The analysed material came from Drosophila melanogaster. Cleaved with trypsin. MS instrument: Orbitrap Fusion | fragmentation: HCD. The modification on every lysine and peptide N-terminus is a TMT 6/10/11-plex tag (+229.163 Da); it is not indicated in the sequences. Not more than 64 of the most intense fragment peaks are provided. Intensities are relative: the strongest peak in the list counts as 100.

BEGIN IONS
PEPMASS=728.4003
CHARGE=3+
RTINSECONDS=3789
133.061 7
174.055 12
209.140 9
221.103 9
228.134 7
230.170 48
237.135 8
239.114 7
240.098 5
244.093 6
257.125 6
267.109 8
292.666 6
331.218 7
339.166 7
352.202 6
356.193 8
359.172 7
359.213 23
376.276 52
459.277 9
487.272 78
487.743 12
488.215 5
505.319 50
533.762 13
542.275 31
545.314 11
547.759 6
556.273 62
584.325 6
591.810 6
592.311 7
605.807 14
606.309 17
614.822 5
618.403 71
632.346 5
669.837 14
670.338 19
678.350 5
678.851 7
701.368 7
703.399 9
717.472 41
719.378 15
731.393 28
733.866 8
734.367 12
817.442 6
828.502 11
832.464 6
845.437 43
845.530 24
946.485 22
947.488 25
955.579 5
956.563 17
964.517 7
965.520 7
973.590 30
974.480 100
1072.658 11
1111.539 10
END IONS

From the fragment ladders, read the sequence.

The 3+ precursor at m/z 728.4003 corresponds to a neutral mass of 2182.179 Da.

With water plus a proton (19.018) as the starting point, the y ladder from the C-terminus reads:
y1 376.276: +357.258 = K(+229.16)
y2 505.319: +129.043 = E
y3 618.403: +113.084 = L/I
y4 717.472: +99.069 = V
y5 845.530: +128.058 = Q
y6 973.590: +128.060 = Q
y7 1072.658: +99.068 = V
How far from the last y ion to MH+? 1110.53 = an open gap

Reading the b ions from the N-terminus, with a proton (1.007) as the start:
b1 359.213: +358.206 = E with the terminal +229.16
b2 487.272: +128.059 = Q
b3 584.325: +97.053 = P
b4 731.393: +147.068 = F
b5 845.437: +114.044 = N
b6 974.480: +129.043 = E
b7 1111.539: +137.059 = H

Result: EQPFNEHVQQVLEK, 2182.179 Da (calculated). Telling L from I takes more than these masses.

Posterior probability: 99%
Marked peaks:
  209.140 int. HV-CO
  228.134 int. VQ
  230.170 tag ion
  237.135 int. HV
  239.114 int. EH-CO
  244.093 int. NE
  257.125 int. QQ
  267.109 int. EH
  331.218 a1
  356.193 int. VQQ
  359.172 int. PFN
  359.213 b1
  376.276 y1
  459.277 a2
  487.272 b2
  488.215 int. PFNE
  505.319 y2
  547.759 b7-NH3++
  556.273 b7++
  584.325 b3
  605.807 b8++
  606.309 b8++ M+1
  618.403 y3
  669.837 b9++
  670.338 b9++ M+1
  703.399 a4
  717.472 y4
  731.393 b4
  733.866 b10++
  734.367 b10++ M+1
  817.442 a5
  828.502 y5-NH3
  845.437 b5
  845.530 y5
  946.485 a6
  947.488 a6 M+1
  955.579 y6-H2O
  956.563 y6-NH3
  973.590 y6
  974.480 b6
  1072.658 y7
  1111.539 b7